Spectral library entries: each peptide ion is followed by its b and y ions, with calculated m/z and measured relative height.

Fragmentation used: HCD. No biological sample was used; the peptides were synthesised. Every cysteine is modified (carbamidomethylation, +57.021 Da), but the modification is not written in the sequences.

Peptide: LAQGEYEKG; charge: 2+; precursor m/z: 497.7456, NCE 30
185.128 69 b2
204.134 45 y2
313.187 12 b3
333.177 22 y3
370.208 2 b4
405.685 26 y7^2+
441.204 8 y8^2+
496.240 32 y4
499.251 3 b5
625.283 8 y5
682.304 100 y6
810.363 72 y7
881.400 77 y8

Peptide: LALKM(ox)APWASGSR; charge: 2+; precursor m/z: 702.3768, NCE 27
175.119 5 y1
185.128 23 b2
262.151 2 y2
298.213 14 b3
319.172 7 y3
332.164 1 y6^2+
380.690 2 y7^2+
406.204 12 y4
426.307 16 b4
477.242 8 y5
553.774 64 y10^2+
573.343 20 b5
610.316 69 y11^2+
644.380 27 b6
645.835 28 y12^2+
663.321 5 y6
741.433 1 b7
760.374 100 y7
831.411 68 y8
927.512 3 b8
978.446 79 y9
998.549 4 b9
1085.581 2 b10
1106.541 15 y10
1219.625 5 y11
1229.635 1 b12

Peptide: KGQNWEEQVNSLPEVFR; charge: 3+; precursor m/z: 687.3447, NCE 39
175.119 32 y1
307.656 2 b5^2+
314.182 5 b3
322.187 6 y2
324.179 12 y5^2+
372.177 3 b6^2+
421.256 18 y3
428.225 5 b4
436.698 3 b7^2+
550.298 10 y4
614.305 12 b5
647.351 100 y5
743.347 17 b6
760.435 9 y6
847.467 19 y7
872.390 13 b7
961.510 29 y8
1000.448 19 b8
1060.579 6 y9
1099.517 4 b9